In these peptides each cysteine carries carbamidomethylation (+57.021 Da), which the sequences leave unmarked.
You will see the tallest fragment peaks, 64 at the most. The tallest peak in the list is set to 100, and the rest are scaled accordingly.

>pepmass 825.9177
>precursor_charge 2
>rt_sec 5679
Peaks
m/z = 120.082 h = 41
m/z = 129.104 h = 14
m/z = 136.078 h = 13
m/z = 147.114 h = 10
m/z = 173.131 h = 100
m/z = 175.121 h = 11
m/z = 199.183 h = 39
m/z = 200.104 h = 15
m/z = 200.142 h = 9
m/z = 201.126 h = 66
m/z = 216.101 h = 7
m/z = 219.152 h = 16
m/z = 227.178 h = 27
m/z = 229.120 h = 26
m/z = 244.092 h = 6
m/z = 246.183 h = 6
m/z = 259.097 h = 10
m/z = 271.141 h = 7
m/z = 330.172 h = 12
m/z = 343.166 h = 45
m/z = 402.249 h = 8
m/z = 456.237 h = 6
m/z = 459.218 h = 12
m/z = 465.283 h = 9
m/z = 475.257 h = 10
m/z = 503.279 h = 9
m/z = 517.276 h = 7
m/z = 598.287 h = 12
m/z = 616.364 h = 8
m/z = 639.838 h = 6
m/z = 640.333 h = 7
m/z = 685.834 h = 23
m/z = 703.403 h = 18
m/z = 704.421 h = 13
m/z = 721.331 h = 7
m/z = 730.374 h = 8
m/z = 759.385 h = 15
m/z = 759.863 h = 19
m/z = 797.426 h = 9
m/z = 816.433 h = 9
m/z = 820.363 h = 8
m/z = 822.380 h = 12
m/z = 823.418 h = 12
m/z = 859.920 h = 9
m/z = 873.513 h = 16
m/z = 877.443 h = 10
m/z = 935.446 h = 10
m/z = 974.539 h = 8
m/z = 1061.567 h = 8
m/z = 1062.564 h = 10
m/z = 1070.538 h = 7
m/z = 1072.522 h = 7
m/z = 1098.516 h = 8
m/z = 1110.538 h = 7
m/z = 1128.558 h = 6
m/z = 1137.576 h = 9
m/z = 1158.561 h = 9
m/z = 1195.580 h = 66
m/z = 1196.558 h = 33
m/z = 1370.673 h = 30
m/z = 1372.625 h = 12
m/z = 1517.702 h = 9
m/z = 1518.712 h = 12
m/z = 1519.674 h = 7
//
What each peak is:
147.114  y1 +K
475.257  y5
721.331  y7 +MD
822.380  y8 +T
935.446  y9 +L
1098.516  y10 +Y
1195.580  y11 +P
598.287  y11++
229.120  b2 +DI
343.166  b3 +N
456.237  b4 +L
129.104  y1-H2O
459.218  y9-H2O++
759.385  y14-H2O++
1158.561  b10-H2O
201.126  a2
136.078  Y immonium
First choice: DINLPYLTMDSSGPK, confident
Formula: C72H115N17O25S
Explained intensity: 33%
Bonds covered: 9 of 14
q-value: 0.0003
Precursor neutral mass: 1649.821 Da
Specificity: one end was not made by the enzyme

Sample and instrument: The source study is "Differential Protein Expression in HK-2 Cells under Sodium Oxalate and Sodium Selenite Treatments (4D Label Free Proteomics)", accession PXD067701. Species of origin: Homo sapiens. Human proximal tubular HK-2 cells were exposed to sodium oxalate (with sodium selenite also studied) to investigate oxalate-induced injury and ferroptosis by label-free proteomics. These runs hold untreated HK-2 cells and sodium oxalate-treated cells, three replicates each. Experimental condition: strain: HK-2; material: cells. Cleavage enzyme: trypsin. Data were collected with HCD fragmentation on Q Exactive.